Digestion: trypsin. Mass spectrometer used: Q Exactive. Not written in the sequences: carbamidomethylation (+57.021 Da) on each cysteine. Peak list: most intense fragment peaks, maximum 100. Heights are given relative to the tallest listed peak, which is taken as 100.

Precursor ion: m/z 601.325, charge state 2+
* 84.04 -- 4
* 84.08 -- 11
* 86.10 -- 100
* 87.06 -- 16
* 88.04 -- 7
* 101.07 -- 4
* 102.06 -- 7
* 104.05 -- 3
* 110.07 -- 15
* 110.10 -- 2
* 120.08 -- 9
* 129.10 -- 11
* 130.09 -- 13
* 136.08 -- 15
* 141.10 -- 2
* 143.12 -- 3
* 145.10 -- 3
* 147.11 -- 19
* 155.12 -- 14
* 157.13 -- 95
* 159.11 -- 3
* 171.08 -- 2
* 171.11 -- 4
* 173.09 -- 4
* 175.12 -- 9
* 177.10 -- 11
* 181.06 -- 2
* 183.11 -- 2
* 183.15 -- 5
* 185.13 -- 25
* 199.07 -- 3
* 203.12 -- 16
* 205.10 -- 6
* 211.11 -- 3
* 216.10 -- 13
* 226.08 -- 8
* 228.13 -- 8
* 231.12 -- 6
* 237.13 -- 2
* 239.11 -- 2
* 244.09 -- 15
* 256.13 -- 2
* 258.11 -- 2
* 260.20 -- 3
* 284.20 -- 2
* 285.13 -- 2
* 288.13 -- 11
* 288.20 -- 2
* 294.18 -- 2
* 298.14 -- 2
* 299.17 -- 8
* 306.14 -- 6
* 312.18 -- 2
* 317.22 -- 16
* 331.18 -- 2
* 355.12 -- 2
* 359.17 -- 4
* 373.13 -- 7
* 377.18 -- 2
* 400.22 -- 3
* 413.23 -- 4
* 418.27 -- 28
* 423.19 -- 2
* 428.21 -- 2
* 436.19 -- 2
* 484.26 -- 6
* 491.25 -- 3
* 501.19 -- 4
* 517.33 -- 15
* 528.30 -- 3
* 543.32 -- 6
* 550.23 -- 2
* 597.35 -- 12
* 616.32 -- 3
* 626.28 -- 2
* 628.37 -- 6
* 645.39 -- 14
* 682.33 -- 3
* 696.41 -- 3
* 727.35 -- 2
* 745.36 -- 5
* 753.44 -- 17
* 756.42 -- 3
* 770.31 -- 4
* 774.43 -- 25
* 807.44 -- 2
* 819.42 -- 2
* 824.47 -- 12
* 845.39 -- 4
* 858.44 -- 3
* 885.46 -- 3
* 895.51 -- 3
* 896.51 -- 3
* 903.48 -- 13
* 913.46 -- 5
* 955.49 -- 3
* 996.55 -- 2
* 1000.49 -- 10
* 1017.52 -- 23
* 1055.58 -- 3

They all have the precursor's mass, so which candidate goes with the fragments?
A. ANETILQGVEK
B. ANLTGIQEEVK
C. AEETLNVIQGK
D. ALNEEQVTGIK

ALNEEQVTGIK, option D. Match counts for b and y ions: 1 for A, 4 for B, 1 for C and 12 for D.

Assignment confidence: 99%
Matched peaks: 147.11 -> y1+; 260.20 -> y2+; 317.22 -> y3+; 418.27 -> y4+; 517.33 -> y5+; 645.39 -> y6+; 774.43 -> y7+; 903.48 -> y8+; 1017.52 -> y9+; 185.13 -> b2+; 299.17 -> b3+; 428.21 -> b4+; 129.10 -> y1-H2O+; 130.09 -> y1-NH3+; 628.37 -> y6-NH3+; 756.42 -> y7-H2O+; 885.46 -> y8-H2O+; 1000.49 -> y9-NH3+; 157.13 -> a2+; 400.22 -> a4+; 143.12 -> int GI-CO; 171.11 -> int GI; 216.10 -> int NE-CO; 226.08 -> int NE-H2O; 228.13 -> int LN; 244.09 -> int NE; 258.11 -> int EQ; 355.12 -> int NEE-H2O; 373.13 -> int NEE; 501.19 -> int NEEQ; 84.04 -> immonium E-H2O; 84.08 -> immonium K-NH3; 86.10 -> immonium L/I; 87.06 -> immonium N; 101.07 -> immonium Q; 102.06 -> immonium E